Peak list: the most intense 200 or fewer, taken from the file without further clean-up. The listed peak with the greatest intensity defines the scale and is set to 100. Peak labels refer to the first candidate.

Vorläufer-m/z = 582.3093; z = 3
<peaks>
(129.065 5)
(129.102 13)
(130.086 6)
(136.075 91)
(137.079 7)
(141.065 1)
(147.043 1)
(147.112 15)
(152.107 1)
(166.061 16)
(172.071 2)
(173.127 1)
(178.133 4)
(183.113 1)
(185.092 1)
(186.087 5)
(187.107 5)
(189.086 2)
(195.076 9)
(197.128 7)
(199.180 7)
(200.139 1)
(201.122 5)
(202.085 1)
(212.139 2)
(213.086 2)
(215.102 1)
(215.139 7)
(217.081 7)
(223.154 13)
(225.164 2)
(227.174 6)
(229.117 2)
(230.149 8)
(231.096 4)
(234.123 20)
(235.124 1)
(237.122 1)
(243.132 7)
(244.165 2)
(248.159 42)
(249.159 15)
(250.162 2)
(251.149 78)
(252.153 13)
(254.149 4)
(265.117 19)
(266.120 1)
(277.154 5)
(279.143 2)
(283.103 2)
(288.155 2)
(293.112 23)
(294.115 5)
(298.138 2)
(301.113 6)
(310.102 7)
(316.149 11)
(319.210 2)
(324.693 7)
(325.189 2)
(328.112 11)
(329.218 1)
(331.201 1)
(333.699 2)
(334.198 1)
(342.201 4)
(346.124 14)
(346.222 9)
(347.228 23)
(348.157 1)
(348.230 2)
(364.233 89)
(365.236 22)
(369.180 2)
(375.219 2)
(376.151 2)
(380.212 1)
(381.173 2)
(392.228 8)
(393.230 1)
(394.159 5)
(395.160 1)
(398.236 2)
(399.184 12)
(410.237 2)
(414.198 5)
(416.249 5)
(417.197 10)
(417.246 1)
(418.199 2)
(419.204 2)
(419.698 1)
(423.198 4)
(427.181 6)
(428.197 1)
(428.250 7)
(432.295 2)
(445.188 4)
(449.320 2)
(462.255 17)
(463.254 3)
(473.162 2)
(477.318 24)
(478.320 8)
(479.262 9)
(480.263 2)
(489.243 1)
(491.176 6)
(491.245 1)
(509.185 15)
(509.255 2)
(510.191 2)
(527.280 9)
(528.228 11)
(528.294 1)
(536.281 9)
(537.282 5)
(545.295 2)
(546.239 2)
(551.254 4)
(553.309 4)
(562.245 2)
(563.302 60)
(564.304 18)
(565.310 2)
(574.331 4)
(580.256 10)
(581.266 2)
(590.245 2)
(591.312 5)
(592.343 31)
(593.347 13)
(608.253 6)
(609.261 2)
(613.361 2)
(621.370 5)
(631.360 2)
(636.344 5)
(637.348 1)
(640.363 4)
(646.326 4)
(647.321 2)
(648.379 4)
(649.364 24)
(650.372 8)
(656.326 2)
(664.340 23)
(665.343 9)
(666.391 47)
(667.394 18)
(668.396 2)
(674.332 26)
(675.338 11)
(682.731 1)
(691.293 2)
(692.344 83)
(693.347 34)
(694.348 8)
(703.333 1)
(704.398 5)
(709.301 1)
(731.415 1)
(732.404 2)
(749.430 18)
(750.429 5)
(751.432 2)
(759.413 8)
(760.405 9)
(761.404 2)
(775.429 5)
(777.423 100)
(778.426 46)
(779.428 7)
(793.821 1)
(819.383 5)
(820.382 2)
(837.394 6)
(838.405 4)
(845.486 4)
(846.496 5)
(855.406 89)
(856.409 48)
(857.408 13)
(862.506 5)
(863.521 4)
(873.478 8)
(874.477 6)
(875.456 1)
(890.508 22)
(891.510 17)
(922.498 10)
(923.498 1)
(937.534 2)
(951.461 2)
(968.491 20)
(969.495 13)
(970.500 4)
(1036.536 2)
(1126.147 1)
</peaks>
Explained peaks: 147.112 is y1, 248.159 is y2, 347.228 is y3, 462.255 is y4, 563.302 is y5, 692.344 is y6, 855.406 is y7, 968.491 is y8, 251.149 is b2, 364.233 is b3, 477.318 is b4, 592.343 is b5, 649.364 is b6, 325.189 is b6 2+, 777.423 is b7, 890.508 is b8, 129.102 is y1-H2O, 130.086 is y1-NH3, 230.149 is y2-H2O, 329.218 is y3-H2O, 545.295 is y5-H2O, 674.332 is y6-H2O, 837.394 is y7-H2O, 419.698 is y7-NH3 2+, 951.461 is y8-NH3, 346.222 is b3-H2O, 574.331 is b5-H2O, 631.360 is b6-H2O, 759.413 is b7-H2O, 380.212 is b7-H2O 2+, 873.478 is b8-NH3, 1036.536 is b9-NH3, 223.154 is a2, 449.320 is a4, 621.370 is a6, 749.430 is a7, 862.506 is a8, 173.127 is int VT-CO, 183.113 is int VT-H2O, 186.087 is int GQ, 187.107 is int DV-CO, 189.086 is int TD-CO, 199.180 is int LL-CO, 201.122 is int VT, 213.086 is int ET-H2O, 215.102 is int DV, 217.081 is int TD, 227.174 is int LL, 229.117 is int LD, 231.096 is int ET, 249.159 is int LY-CO, 265.117 is int YE-CO, 277.154 is int LY, 293.112 is int YE, 298.138 is int TDV-H2O, 301.113 is int DGQ, 316.149 is int TDV, 328.112 is int ETD-H2O, 342.201 is int LLD, 346.124 is int ETD, 376.151 is int YET-H2O, 394.159 is int YET, 414.198 is int LDGQ, 417.197 is int TDVT, 445.188 is int ETDV, 479.262 is int HLLD, 509.185 is int YETD, 136.075 is imm(Y), 137.079 is imm(Y) iso1, 250.162 is int LY-CO iso1, 252.153 is b2 iso1, 266.120 is int YE-CO iso1, 294.115 is int YE iso1, 348.230 is y3 iso1, 365.236 is b3 iso1, 395.160 is int YET iso1, 418.199 is int TDVT iso1, 478.320 is b4 iso1, 480.263 is int HLLD iso1, 510.191 is int YETD iso1, 564.304 is y5 iso1, 565.310 is y5 iso2, 593.347 is b5 iso1, 650.372 is b6 iso1, 675.338 is y6-H2O iso1, 693.347 is y6 iso1, 694.348 is y6 iso2, 750.429 is a7 iso1, 751.432 is a7 iso2, 778.426 is b7 iso1, 779.428 is b7 iso2, 838.405 is y7-H2O iso1, 856.409 is y7 iso1, 857.408 is y7 iso2, 874.477 is b8-NH3 iso1, 891.510 is b8 iso1, 969.495 is y8 iso1, 970.500 is y8 iso2
Putative IDs:
1) IHLLDGQLYETDVTK - 99%
Modified residues: none
Monoisotopic mass: 1743.9043 Da
Precursor error: +1.0 ppm
Bond coverage: 13 of 14
From protein: Protein 4.1 homolog,Cytoskeletal protein 4.1,Band 4.1-like protein 1,Band 4.1-like protein 2,Protein 4.1,Band 4.1-like protein 3 (MEDL_32026, A0A8S3SC82)
Order not fixed by the main ion series: I1-H2

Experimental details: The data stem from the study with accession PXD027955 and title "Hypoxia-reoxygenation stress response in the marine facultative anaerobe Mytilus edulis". The sample under study is from Mytilus edulis. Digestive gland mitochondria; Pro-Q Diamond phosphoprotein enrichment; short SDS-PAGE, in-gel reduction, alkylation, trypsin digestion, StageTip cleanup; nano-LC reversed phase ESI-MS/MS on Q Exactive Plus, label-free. Experimental condition: material: digestive gland mitochondria; extract: phosphoprotein enrichment; treatment: hypoxia-reoxygenation (10 min anoxia, 15 min reoxygenation). The protease here was trypsin.